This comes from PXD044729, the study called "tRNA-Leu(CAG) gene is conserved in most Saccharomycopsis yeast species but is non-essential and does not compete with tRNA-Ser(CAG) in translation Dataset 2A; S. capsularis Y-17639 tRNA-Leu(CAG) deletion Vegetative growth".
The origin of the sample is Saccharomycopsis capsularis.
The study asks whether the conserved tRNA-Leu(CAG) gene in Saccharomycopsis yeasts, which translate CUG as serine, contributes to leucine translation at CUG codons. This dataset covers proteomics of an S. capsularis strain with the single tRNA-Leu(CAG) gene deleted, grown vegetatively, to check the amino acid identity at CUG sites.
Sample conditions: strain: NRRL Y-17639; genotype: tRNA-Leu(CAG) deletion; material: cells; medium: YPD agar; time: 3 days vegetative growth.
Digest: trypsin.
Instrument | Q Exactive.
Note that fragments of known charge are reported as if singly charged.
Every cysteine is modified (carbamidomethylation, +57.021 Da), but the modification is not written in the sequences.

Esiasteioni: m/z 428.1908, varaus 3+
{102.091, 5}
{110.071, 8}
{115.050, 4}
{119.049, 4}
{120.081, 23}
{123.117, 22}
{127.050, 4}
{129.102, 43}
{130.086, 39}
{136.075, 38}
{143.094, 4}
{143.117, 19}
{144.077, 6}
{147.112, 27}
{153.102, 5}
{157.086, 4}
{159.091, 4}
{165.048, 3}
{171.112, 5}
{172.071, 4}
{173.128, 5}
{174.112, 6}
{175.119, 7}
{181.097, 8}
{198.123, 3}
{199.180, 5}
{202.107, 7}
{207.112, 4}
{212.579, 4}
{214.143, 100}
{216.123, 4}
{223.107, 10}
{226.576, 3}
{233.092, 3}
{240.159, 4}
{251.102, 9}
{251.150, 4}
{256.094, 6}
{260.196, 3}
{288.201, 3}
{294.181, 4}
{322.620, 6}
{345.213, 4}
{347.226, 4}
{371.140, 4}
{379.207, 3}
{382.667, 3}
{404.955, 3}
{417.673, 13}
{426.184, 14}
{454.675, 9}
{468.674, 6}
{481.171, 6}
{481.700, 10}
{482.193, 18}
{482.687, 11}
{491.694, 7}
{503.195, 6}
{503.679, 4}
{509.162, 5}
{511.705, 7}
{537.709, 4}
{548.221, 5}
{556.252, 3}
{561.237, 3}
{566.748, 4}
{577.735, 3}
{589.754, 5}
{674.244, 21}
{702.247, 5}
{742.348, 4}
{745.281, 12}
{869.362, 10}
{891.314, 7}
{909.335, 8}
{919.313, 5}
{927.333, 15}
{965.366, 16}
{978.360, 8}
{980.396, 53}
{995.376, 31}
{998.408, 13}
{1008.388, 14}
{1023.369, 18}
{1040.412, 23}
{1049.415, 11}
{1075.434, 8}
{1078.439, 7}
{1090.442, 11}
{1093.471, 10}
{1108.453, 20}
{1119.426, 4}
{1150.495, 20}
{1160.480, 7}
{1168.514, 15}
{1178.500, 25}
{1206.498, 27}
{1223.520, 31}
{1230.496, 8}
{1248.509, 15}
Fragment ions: 147.112 = y1 +K, 260.196 = y2 +L, 347.226 = y3 +S, 998.408 = y8, 556.252 = y9(2+) +L, 1168.514 = y10 +G, 172.071 = b2 +NG, 702.247 = b6, 1023.369 = b9 +AYS, 129.102 = y1-H2O, 130.086 = y1-NH3, 980.396 = y8-H2O, 1093.471 = y9-H2O, 1150.495 = y10-H2O, 919.313 = b8-NH3, 1119.426 = b10-NH3, 144.077 = a2, 674.244 = a6, 995.376 = a9, 136.075 = imm. Y
Putative peptide: NGLESYAYSLK + a calcium ion in place of two protons (+37.947 Da) (site open) [90%]
Source protein: Heat shock protein 70 (DASC09_056250, A0AAV5QUU3)
Observed mass: 1281.551 Da